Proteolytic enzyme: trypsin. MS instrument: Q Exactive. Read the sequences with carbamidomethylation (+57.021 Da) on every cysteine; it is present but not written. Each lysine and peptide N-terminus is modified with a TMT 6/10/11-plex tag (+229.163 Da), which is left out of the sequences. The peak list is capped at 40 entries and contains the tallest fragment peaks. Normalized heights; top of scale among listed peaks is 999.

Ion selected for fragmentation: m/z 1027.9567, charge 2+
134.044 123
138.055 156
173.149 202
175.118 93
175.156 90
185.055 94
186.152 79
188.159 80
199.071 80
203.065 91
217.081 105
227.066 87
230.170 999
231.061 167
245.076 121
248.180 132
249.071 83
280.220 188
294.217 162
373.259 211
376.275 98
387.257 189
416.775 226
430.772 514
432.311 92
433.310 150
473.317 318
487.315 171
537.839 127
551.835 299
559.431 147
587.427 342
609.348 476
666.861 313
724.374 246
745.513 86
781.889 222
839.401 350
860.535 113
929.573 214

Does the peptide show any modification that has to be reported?
Nope.

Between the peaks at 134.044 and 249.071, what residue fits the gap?
With a residue mass of 115.027, aspartate (D) matches the gap of 115.027.

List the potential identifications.
#1 KWSLEDDDDDEDD (99%)

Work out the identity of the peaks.
134.044 is y(1) | 230.170 is cleaved tag | 231.061 is y(2)-H2O | 249.071 is y(2) | 559.431 is a(1) | 587.427 is b(1) | 609.348 is b(6)++ | 666.861 is b(7)++ | 724.374 is b(8)++ | 745.513 is a(2) | 781.889 is b(9)++ | 839.401 is b(10)++ | 860.535 is b(3)

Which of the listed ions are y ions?
y1 and y2.

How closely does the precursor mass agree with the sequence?
Taking 1027.9576 as the calculated m/z, the error equals -0.8 ppm.